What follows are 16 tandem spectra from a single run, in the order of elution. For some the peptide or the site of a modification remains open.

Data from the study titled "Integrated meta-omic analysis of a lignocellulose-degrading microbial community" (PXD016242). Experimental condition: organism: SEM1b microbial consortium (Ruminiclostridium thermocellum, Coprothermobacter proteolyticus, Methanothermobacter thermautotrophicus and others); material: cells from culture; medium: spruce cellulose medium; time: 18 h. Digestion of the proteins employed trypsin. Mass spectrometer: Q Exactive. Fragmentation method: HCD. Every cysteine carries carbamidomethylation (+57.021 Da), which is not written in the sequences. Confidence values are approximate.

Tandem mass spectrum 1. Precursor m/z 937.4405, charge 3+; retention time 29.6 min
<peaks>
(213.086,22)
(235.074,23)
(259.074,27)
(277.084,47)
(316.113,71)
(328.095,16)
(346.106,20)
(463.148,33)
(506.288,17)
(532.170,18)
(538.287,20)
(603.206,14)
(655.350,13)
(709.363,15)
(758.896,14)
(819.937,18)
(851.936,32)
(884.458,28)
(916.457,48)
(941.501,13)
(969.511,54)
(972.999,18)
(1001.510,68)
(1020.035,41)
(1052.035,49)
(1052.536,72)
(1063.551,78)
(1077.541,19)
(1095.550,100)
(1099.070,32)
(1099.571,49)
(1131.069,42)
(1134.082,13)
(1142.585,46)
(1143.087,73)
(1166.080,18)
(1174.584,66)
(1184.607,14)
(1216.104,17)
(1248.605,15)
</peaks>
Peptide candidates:
  DAEMSATTGIEWVQVDVTRPVM(+15.99)SNR picked at isotope +2 (confidence 90%)
Modifications: oxidation on M22
Calculated mass: 2807.3218 Da
Order taken from the database: D1-E3, M4-T7, Q14-D16, V17-R25
Assignments:
| m/z | ion |
|---|---|
| 316.113 | b3 |
| 506.288 | y9-CH4SO++ |
| 538.287 | y9++ |
| 655.350 | y6-CH4SO |
| 709.363 | y12++ |
| 758.896 | y13++ |
| 819.937 | y14-CH4SO++ |
| 851.936 | y14++ |
| 884.458 | y15-CH4SO++ |
| 916.457 | y15++ |
| 969.511 | y17-CH4SO++ |
| 972.999 | y16++ |
| 1001.510 | y17++ |
| 1020.035 | y18-CH4SO++ |
| 1052.035 | y18++ |
| 1052.536 | y18++ M+1 |

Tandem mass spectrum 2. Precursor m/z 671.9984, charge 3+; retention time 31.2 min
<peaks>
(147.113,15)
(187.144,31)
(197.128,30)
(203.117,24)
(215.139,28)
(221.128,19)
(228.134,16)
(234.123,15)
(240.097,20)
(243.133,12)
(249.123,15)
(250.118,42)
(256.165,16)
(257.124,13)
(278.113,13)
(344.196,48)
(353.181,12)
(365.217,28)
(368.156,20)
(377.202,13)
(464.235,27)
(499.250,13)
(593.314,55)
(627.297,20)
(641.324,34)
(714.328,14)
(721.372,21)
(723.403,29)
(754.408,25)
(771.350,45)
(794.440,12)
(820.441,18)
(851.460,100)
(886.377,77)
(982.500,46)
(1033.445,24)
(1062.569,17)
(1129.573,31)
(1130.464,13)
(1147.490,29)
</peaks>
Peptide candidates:
  AAIEQQLLNFN(+0.98)GSYSTEK (confidence 99%)
Modifications: deamidation on N11
Calculated mass: 2012.9691 Da
Order taken from the database: A1-I3, E4-Q6, T16-E17
Assignments:
| m/z | ion |
|---|---|
| 147.113 | y1 |
| 256.165 | b3 |
| 377.202 | y3 |
| 464.235 | y4 |
| 499.250 | internal IEQQ |
| 627.297 | y5 |
| 641.324 | b6 |
| 714.328 | y6 |
| 754.408 | b7 |
| 771.350 | y7 |
| 886.377 | y8 |
| 1033.445 | y9 |
| 1130.464 | y10-NH3 |
| 1147.490 | y10 |

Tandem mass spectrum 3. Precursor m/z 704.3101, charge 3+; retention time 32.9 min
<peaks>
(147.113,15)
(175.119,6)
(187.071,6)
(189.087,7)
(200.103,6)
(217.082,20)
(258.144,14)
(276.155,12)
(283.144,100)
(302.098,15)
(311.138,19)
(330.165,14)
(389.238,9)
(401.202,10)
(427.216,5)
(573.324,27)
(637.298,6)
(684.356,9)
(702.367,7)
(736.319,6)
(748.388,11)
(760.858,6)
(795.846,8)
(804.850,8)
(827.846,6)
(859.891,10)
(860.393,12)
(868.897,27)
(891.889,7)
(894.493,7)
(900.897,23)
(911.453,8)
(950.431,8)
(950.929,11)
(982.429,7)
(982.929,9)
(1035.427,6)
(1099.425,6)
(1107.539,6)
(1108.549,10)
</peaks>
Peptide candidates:
  FYSELAVEGLM(+15.99)DEPSLEK and a calcium ion in place of two protons (+37.947 Da), position not fixed by the fragments (confidence 40%)
  something unlisted (confidence 60%)
Assignments:
| m/z | ion |
|---|---|
| 147.113 | y1 |
| 189.087 | internal SE-CO |
| 217.082 | internal SE |
| 258.144 | y2-H2O |
| 276.155 | y2 |
| 283.144 | a2 |
| 311.138 | b2 |
| 330.165 | internal SEL |
| 389.238 | y3 |
| 401.202 | internal SELA |
| 427.216 | internal EPSL |
| 573.324 | y5 |
| 684.356 | y6-H2O |
| 702.367 | y6 |
| 736.319 | y13++ |
| 868.897 | y16-CH4SO++ |
| 891.889 | y16-H2O++ |
| 900.897 | y16++ |
| 950.431 | y17-CH4SO++ |
| 950.929 | y17-CH4SO++ M+1 |
| 982.429 | y17++ |
| 982.929 | y17++ M+1 |

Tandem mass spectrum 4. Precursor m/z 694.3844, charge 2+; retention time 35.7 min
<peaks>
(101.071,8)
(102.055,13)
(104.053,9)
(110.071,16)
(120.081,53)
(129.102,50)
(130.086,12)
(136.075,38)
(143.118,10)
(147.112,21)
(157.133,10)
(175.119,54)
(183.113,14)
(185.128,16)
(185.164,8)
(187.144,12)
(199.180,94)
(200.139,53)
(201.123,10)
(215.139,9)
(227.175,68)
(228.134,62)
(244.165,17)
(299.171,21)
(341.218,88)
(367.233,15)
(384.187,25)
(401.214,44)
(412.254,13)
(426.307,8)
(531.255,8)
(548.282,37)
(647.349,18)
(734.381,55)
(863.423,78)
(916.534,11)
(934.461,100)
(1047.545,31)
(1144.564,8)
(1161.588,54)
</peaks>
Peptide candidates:
  ILNLAESVFPER (confidence 75%)
  something unlisted (confidence 25%)
Assignments:
| m/z | ion |
|---|---|
| 102.055 | imm(E) |
| 120.081 | imm(F) |
| 157.133 | internal LA-CO |
| 175.119 | y1 |
| 185.128 | internal LA |
| 199.180 | a2 |
| 200.139 | internal LN-CO |
| 227.175 | b2 |
| 228.134 | internal LN |
| 299.171 | internal NLA |
| 341.218 | b3 |
| 384.187 | y3-NH3 |
| 401.214 | y3 |
| 412.254 | internal LNLA |
| 531.255 | y4-NH3 |
| 548.282 | y4 |
| 647.349 | y5 |
| 734.381 | y6 |
| 863.423 | y7 |
| 934.461 | y8 |
| 1047.545 | y9 |
| 1144.564 | y10-NH3 |
| 1161.588 | y10 |

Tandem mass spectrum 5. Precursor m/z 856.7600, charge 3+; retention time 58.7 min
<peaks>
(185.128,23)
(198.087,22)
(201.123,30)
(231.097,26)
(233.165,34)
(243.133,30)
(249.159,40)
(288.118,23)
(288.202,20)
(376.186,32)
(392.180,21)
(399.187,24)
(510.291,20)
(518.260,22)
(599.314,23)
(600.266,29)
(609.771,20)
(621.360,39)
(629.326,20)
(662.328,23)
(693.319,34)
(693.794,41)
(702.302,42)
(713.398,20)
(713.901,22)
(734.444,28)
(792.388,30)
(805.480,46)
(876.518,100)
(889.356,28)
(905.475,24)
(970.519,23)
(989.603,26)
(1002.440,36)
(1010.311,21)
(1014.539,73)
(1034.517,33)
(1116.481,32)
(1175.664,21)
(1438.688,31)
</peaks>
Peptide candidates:
  SIESILFEDYQVEPAALMEVAGR picked at isotope +1 (confidence 50%)
  something unlisted (confidence 50%)
Assignments:
| m/z | ion |
|---|---|
| 201.123 | b2 |
| 399.187 | b4-H2O |
| 662.328 | y6 |
| 1014.539 | y10 |
| 1034.517 | b9 |

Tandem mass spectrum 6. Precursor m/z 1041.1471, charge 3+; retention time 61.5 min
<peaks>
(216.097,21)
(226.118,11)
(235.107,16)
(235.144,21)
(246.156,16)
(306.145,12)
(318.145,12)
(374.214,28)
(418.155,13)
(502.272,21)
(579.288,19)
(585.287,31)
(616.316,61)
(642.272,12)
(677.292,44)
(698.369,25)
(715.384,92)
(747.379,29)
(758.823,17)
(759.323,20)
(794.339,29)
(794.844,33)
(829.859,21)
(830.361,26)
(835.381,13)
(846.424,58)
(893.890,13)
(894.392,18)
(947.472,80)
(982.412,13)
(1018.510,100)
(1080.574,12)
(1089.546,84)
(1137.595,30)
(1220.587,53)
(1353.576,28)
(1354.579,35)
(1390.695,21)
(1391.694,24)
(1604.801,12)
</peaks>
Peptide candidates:
  VYGTDDLAM(+15.99)WNAYAAAGLMAATMVNQGAAR picked at isotope +2 (confidence 85%)
  something unlisted (confidence 15%)
Modifications: oxidation on M9
Calculated mass: 3118.4311 Da
Order taken from the database: V1-A8, W10-A12, Y13-A16, G17-L18, G27-A28, A29-R30
Assignments:
| m/z | ion |
|---|---|
| 235.107 | internal AY |
| 235.144 | a2 |
| 246.156 | y2 |
| 306.145 | internal AYA |
| 374.214 | y4 |
| 502.272 | y5 |
| 616.316 | y6 |
| 715.384 | y7 |
| 835.381 | b8 |
| 846.424 | y8 |
| 947.472 | y9 |
| 982.412 | b9 |
| 1018.510 | y10 |
| 1089.546 | y11 |
| 1220.587 | y12 |
| 1353.576 | b12 |
| 1354.579 | b12 M+1 |
| 1390.695 | y14 |
| 1391.694 | y14 M+1 |

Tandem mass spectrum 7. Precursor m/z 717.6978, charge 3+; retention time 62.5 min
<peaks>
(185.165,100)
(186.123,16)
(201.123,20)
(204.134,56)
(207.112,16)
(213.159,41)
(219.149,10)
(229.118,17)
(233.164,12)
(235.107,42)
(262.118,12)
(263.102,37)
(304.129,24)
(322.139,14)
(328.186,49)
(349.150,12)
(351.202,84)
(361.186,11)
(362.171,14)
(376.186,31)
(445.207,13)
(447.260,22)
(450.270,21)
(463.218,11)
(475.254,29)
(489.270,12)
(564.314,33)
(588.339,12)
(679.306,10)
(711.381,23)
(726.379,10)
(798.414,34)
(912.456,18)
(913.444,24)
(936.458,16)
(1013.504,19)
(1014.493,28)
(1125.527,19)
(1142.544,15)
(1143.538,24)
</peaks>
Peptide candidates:
  LVDFISSFVETNSFNVFGK picked at isotope +1 (confidence 85%)
  something unlisted (confidence 15%)
Modifications: none
Calculated mass: 2149.0732 Da
Order taken from the database: L1-V2, S6-V9, G18-K19
Assignments:
| m/z | ion |
|---|---|
| 185.165 | a2 |
| 186.123 | y2-H2O |
| 201.123 | internal IS |
| 204.134 | y2 |
| 207.112 | internal SF-CO |
| 213.159 | b2 |
| 229.118 | internal VE |
| 235.107 | internal SF |
| 262.118 | internal FN |
| 263.102 | internal DF |
| 304.129 | internal SSF-H2O |
| 322.139 | internal SSF |
| 328.186 | b3 |
| 349.150 | internal NSF |
| 351.202 | y3 |
| 361.186 | internal FNV |
| 362.171 | internal VDF |
| 376.186 | internal DFI |
| 447.260 | a4 |
| 450.270 | y4 |
| 463.218 | internal DFIS |
| 475.254 | b4 |
| 564.314 | y5 |
| 588.339 | b5 |
| 711.381 | y6 |
| 798.414 | y7 |
| 912.456 | y8 |
| 1013.504 | y9 |
| 1125.527 | y10-NH3 |
| 1142.544 | y10 |
| 1143.538 | y10 M+1 |

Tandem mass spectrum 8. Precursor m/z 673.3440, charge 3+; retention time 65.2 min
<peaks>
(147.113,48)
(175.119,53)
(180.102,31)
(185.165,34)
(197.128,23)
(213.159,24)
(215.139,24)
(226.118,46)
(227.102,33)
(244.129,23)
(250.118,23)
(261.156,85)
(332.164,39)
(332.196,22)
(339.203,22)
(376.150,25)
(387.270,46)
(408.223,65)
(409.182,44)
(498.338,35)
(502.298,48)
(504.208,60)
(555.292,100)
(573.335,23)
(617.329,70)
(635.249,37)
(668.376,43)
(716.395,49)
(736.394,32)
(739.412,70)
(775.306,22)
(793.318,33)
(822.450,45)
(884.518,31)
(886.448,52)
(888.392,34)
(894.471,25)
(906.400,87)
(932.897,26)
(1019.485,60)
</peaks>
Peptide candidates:
  IPDYQMSALLMAIYFNK (confidence 90%)
Modifications: none
Calculated mass: 2017.0053 Da
Order taken from the database: I1-A8, M11-Y14
Assignments:
| m/z | ion |
|---|---|
| 147.113 | y1 |
| 244.129 | y2-NH3 |
| 261.156 | y2 |
| 376.150 | internal PDY |
| 408.223 | y3 |
| 504.208 | internal PDYQ |
| 635.249 | internal PDYQM |
| 886.448 | y7 |
| 888.392 | b8-H2O |
| 906.400 | b8 |
| 1019.485 | b9 |

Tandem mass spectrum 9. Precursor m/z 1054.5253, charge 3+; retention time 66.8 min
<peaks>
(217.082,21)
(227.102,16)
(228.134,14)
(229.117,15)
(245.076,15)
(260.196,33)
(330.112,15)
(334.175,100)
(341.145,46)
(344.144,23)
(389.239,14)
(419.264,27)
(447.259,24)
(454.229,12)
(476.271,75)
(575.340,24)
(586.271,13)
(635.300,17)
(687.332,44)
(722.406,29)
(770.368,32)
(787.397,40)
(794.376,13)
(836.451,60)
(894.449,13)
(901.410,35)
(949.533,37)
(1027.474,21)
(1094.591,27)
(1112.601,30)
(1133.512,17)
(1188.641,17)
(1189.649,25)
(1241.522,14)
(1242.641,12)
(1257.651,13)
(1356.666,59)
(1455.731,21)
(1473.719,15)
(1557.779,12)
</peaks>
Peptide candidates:
  IGYLPENPPLYTDMTVDEYLNFVSELK picked at isotope +1 (confidence 99%)
Modifications: none
Calculated mass: 3159.5362 Da
Order taken from the database: I1-Y3, P5-N7, P8-L10, T12-D13, M14-T15, D17-E18, L26-K27
Assignments:
| m/z | ion |
|---|---|
| 217.082 | internal TD |
| 227.102 | internal PE |
| 228.134 | internal LN |
| 245.076 | internal DE |
| 260.196 | y2 |
| 334.175 | b3 |
| 341.145 | internal PEN |
| 344.144 | internal VDE |
| 389.239 | y3 |
| 419.264 | a4 |
| 447.259 | b4 |
| 454.229 | internal LPEN |
| 476.271 | y4 |
| 575.340 | y5 |
| 687.332 | internal PPLYTD |
| 722.406 | y6 |
| 770.368 | b7-NH3 |
| 787.397 | b7 |
| 836.451 | y7 |
| 949.533 | y8 |
| 1094.591 | b10 |
| 1112.601 | y9 |
| 1257.651 | b11 |
| 1356.666 | y11 |
| 1455.731 | y12 |
| 1473.719 | b13 |

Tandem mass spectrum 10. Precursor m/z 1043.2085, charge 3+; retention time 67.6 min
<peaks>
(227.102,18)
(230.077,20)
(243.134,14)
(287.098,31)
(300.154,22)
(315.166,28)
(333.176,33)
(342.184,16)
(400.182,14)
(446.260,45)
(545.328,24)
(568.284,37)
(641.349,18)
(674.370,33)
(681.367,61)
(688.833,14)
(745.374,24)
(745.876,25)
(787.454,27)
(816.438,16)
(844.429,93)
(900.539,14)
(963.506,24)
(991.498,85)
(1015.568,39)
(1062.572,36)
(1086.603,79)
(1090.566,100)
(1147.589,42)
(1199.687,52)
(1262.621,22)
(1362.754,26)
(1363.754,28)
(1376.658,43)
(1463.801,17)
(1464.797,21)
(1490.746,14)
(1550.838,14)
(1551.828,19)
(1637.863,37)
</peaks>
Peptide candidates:
  RNAPEIYFVGN(+0.98)NISSTYIADLLEVIEGK picked at isotope +1 (confidence 85%)
  RNAPEIYFVGNN(+0.98)ISSTYIADLLEVIEGK picked at isotope +1 (confidence 5%)
Modifications: deamidation on N11
Calculated mass: 3125.5921 Da
Order taken from the database: R1-A3, P4-E5, E26-G27
Assignments under the best match:
| m/z | ion |
|---|---|
| 227.102 | internal PE |
| 230.077 | internal N(+0.98)N |
| 243.134 | internal EI |
| 287.098 | internal GN(+0.98)N |
| 300.154 | internal IAD |
| 315.166 | y3-H2O |
| 333.176 | y3 |
| 342.184 | b3 |
| 400.182 | internal GN(+0.98)NI |
| 446.260 | y4 |
| 545.328 | y5 |
| 568.284 | b5 |
| 674.370 | y6 |
| 681.367 | b6 |
| 688.833 | b12++ |
| 745.374 | b13++ |
| 745.876 | b13++ M+1 |
| 787.454 | y7 |
| 816.438 | a7 |
| 844.429 | b7 |
| 900.539 | y8 |
| 963.506 | a8 |
| 991.498 | b8 |
| 1015.568 | y9 |
| 1062.572 | a9 |
| 1086.603 | y10 |
| 1090.566 | b9 |
| 1147.589 | b10 |
| 1199.687 | y11 |
| 1262.621 | b11 |
| 1362.754 | y12 |
| 1363.754 | y12 M+1 |
| 1376.658 | b12 |
| 1463.801 | y13 |
| 1464.797 | y13 M+1 |
| 1490.746 | b27++ |
| 1550.838 | y14 |
| 1637.863 | y15 |

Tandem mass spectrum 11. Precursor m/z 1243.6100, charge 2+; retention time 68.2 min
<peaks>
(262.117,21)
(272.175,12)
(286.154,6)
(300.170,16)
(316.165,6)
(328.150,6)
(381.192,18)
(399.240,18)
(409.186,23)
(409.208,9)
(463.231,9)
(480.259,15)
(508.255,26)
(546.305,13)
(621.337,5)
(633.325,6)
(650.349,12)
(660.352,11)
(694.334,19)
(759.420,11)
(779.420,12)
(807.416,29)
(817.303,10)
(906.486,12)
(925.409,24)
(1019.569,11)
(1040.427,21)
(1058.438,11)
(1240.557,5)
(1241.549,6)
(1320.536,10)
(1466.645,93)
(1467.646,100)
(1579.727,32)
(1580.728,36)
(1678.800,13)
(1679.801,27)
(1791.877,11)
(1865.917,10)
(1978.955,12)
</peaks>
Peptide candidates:
  GGFFVWLVLPETVDCDQLFDK picked at isotope +1 (confidence 99%)
Modifications: only the fixed ones
Calculated mass: 2484.2035 Da
Order taken from the database: G1-F3, P10-E11, T12-V13, C15-D16, Q17-L18, F19-K21
Assignments:
| m/z | ion |
|---|---|
| 262.117 | b3 |
| 272.175 | internal WL-CO |
| 286.154 | internal VW |
| 300.170 | internal WL |
| 328.150 | internal PET |
| 381.192 | a4 |
| 399.240 | internal VWL |
| 409.186 | b4 |
| 409.208 | y3 |
| 480.259 | a5 |
| 508.255 | b5 |
| 546.305 | internal FVWL |
| 633.325 | y5-NH3 |
| 650.349 | y5 |
| 694.334 | b6 |
| 779.420 | a7 |
| 807.416 | b7 |
| 906.486 | b8 |
| 925.409 | y7 |
| 1019.569 | b9 |
| 1040.427 | y8 |
| 1240.557 | y10 |
| 1466.645 | y12 |
| 1467.646 | y12 M+1 |
| 1579.727 | y13 |
| 1580.728 | y13 M+1 |
| 1678.800 | y14 |
| 1679.801 | y14 M+1 |
| 1791.877 | y15 |

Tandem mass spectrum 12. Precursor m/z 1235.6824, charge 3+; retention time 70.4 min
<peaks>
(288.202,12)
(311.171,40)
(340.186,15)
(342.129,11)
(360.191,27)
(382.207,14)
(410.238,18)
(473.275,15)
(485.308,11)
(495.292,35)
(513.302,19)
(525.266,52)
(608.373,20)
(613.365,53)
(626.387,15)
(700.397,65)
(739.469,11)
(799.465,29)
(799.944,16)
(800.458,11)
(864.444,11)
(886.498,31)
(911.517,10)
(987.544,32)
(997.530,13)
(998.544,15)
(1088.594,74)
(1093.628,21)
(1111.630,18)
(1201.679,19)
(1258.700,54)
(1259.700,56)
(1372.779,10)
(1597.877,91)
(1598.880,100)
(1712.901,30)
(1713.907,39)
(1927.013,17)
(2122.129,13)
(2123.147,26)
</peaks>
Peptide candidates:
  SVVGGLILN(+0.98)GSIPVYLPVNVDPELGITTSVSPEVLR (confidence 90%)
Modifications: deamidation on N9
Calculated mass: 3704.0288 Da
Order taken from the database: S1-L6, N9-G10, P13-L16, P17-V20, P22-L24, P32-V34, L35-R36
Assignments:
| m/z | ion |
|---|---|
| 288.202 | y2 |
| 311.171 | internal PVN |
| 340.186 | internal PEL |
| 342.129 | internal DPE |
| 360.191 | internal PVY |
| 382.207 | b5-H2O |
| 410.238 | internal PVNV |
| 473.275 | internal IPVY |
| 485.308 | a6 |
| 495.292 | b6-H2O |
| 513.302 | b6 |
| 525.266 | internal PVNVD |
| 608.373 | b7-H2O |
| 613.365 | y5 |
| 626.387 | b7 |
| 700.397 | y6 |
| 739.469 | b8 |
| 799.465 | y7 |
| 886.498 | y8 |
| 911.517 | b10 |
| 987.544 | y9 |
| 998.544 | b11 |
| 1088.594 | y10 |
| 1093.628 | b12-H2O |
| 1111.630 | b12 |
| 1201.679 | y11 |
| 1258.700 | y12 |
| 1259.700 | y12 M+1 |
| 1597.877 | y15 |
| 1598.880 | y15 M+1 |
| 1712.901 | y16 |
| 1713.907 | y16 M+1 |
| 2122.129 | y20 |
| 2123.147 | y20 M+1 |

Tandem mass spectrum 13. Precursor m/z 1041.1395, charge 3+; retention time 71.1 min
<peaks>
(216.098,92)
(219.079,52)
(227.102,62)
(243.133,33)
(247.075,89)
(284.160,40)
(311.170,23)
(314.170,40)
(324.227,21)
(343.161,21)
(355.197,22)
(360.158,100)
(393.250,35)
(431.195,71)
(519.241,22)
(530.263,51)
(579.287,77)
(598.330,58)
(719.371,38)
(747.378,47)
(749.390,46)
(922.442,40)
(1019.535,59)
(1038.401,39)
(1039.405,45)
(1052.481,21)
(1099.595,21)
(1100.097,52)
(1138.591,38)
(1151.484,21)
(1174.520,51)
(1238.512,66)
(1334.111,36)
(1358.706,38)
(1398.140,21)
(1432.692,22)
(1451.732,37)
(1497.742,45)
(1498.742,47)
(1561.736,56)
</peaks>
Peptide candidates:
  DMLAVYEEMVSQYPIISIEDGM(+15.99)AEQDK picked at isotope +1 (confidence 85%)
  DMLAVYEEMVSQ(+0.98)YPIISIEDGM(+15.99)AEQDK (confidence 5%)
Modifications: oxidation on M22
Calculated mass: 3119.4025 Da
Order taken from the database: D1-M2, Y6-Y13, P14-I16, E19-A23, E24-K27
Assignments under the best match:
| m/z | ion |
|---|---|
| 219.079 | a2 |
| 247.075 | b2 |
| 324.227 | internal PII |
| 360.158 | b3 |
| 431.195 | b4 |
| 519.241 | y4 |
| 530.263 | b5 |
| 1038.401 | y9 |
| 1039.405 | y9 M+1 |
| 1151.484 | y10 |
| 1174.520 | y11-CH4SO |
| 1238.512 | y11 |
| 1497.742 | y14-CH4SO |
| 1498.742 | y14-CH4SO M+1 |
| 1561.736 | y14 |

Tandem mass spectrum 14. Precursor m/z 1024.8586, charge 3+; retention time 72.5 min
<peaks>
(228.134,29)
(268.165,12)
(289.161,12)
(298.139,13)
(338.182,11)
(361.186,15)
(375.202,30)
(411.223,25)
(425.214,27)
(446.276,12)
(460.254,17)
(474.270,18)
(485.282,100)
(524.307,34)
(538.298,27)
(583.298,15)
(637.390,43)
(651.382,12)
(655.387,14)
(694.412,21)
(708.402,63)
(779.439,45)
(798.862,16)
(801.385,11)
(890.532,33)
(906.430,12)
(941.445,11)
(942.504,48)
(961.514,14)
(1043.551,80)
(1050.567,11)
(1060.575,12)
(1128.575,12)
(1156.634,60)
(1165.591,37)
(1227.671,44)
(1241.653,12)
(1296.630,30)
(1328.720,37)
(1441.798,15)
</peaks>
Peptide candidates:
  LPAELLGPVCDMCSALTAITYAGILTYR picked at isotope +3 (confidence 80%)
  PLAELLGPVCDMCSALTAITYAGILTYR picked at isotope +3 (confidence 10%)
Assignments under the best match:
| m/z | ion |
|---|---|
| 268.165 | internal LGP |
| 298.139 | internal PAE |
| 338.182 | y2 |
| 411.223 | b4 |
| 524.307 | b5 |
| 637.390 | b6 |
| 694.412 | b7 |
| 890.532 | b9 |
| 1050.567 | b10 |
| 1165.591 | b11 |
| 1296.630 | b12 |

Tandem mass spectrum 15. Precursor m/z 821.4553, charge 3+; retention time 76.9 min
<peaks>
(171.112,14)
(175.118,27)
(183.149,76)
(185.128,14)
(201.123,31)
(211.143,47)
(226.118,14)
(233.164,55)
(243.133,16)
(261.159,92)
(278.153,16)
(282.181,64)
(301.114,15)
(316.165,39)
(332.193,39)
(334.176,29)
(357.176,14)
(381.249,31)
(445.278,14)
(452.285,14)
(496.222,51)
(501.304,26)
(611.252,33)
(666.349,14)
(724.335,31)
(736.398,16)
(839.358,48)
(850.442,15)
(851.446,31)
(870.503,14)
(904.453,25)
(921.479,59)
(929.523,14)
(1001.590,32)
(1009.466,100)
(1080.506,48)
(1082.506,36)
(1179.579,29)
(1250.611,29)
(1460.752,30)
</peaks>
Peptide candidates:
  FSVLTAVGLLPIAVAGIDIDSMMK picked at isotope +1 (confidence 90%)
Modifications: none
Calculated mass: 2460.3372 Da
Order taken from the database: F1-V3, L4-L10, P11-I12, G16-I17, S21-M22, M23-K24
Assignments:
| m/z | ion |
|---|---|
| 278.153 | y2 |
| 282.181 | internal PIA |
| 316.165 | b3-H2O |
| 334.176 | b3 |
| 357.176 | internal AGID |
| 381.249 | internal GLLP |
| 452.285 | internal PIAVA |
| 496.222 | y4 |
| 611.252 | y5 |
| 724.335 | y6 |
| 839.358 | y7 |
| 870.503 | b9-H2O |
| 1001.590 | b10 |
| 1009.466 | y9 |
| 1080.506 | y10 |
| 1179.579 | y11 |
| 1250.611 | y12 |
| 1460.752 | y14 |

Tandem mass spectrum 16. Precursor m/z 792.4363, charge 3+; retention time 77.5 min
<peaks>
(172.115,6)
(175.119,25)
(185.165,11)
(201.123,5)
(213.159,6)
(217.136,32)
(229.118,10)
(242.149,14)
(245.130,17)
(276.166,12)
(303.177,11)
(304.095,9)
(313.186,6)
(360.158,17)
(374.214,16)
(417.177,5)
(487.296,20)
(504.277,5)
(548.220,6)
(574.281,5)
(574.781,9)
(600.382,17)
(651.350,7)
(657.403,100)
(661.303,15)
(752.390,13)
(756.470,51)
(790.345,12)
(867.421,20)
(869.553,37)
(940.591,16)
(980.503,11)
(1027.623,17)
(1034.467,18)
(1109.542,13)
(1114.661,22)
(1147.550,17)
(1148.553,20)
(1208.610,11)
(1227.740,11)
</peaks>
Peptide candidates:
  MIDMGIEPFLLSSALVGLIAQR picked at isotope +1 (confidence 99%)
Modifications: none
Calculated mass: 2373.2800 Da
Order taken from the database: M1-I2, M4-G5, P8-F9
Assignments:
| m/z | ion |
|---|---|
| 175.119 | y1 |
| 185.165 | internal LV-CO |
| 201.123 | internal LS |
| 213.159 | internal LV |
| 217.136 | a2 |
| 229.118 | internal ID |
| 245.130 | b2 |
| 303.177 | y2 |
| 304.095 | internal DMG |
| 313.186 | internal IAQ |
| 360.158 | b3 |
| 374.214 | y3 |
| 417.177 | internal IDMG |
| 487.296 | y4 |
| 548.220 | b5 |
| 600.382 | y5 |
| 657.403 | y6 |
| 661.303 | b6 |
| 756.470 | y7 |
| 790.345 | b7 |
| 869.553 | y8 |
| 940.591 | y9 |
| 1027.623 | y10 |
| 1034.467 | b9 |
| 1114.661 | y11 |
| 1147.550 | b10 |
| 1148.553 | b10 M+1 |
| 1227.740 | y12 |